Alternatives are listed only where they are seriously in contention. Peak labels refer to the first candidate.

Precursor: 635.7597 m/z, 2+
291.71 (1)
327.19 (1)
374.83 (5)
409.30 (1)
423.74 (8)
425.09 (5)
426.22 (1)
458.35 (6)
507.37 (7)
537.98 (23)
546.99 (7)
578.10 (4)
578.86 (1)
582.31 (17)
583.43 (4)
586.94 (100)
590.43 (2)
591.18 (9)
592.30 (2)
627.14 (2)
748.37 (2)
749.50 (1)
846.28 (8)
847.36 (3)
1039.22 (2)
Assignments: 327.19 b3-H3PO4 | 374.83 y7-H3PO4²⁺ | 423.74 y7²⁺ | 425.09 b3 | 426.22 b3 M+1 | 458.35 y8-H3PO4²⁺ | 507.37 y8²⁺ | 582.31 y5 | 583.43 y5 M+1 | 586.94 precursor-H3PO4²⁺ | 591.18 b5-H3PO4 | 592.30 b5-H3PO4 M+1 | 748.37 y7-H3PO4 | 846.28 y7 | 847.36 y7 M+1 | 1039.22 b8
Ranking:
  WAS[+79.9663]PS[+79.9663]PPRGR (0.99)
Error: -0.7 ppm | Matched intensity: 81% | Backbone bonds with an ion: 4 of 9 | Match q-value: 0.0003 | Source protein: Zinc finger protein 318 (Znf318, Q99PP2) | Residues whose order the peaks leave open: W1-A2, P4-S5, P6-R8, G9-R10

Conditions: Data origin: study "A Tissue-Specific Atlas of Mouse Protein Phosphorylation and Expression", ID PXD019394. In terms of species, the sample is from Mus musculus. Sample conditions: run type: fraction series; material: testis; extract: phosphopeptides, SCX-IMAC enrichment; fraction: 6. Proteins were cut into peptides with trypsin. Fragmentation was carried out by CID, with LTQ Orbitrap as the instrument. MS2 resolution: low (0.5 m/z tolerance).